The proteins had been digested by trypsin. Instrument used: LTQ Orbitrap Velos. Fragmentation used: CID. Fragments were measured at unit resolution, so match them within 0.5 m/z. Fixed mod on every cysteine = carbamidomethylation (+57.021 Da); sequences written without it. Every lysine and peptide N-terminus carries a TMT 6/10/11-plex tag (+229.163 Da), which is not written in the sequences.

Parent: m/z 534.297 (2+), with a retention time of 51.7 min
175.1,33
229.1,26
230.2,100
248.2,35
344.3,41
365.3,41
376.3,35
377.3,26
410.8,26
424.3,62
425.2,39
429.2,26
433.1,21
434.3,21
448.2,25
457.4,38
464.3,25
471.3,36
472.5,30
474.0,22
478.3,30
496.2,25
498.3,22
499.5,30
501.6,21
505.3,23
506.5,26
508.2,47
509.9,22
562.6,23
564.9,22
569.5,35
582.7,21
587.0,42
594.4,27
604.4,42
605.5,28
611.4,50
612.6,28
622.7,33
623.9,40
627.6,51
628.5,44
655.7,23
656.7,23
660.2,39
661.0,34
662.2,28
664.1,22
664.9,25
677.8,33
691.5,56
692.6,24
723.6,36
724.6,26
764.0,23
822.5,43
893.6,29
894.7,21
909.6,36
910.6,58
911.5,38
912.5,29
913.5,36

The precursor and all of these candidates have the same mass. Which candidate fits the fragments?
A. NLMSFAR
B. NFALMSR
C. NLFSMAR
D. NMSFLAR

C, peptide NLFSMAR. b and y ions that find a matching peak: 7 for A, 6 for B, 11 for C and 7 for D.

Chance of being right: 99%
Peak annotations:
691.5	b4
611.4	y5
822.5	b5
604.4	b3
344.3	b1
457.4	b2
175.1	y1
893.6	b6
594.4	y5-NH3
377.3	y3
464.3	y4
692.6	b4 isotope
894.7	b6 isotope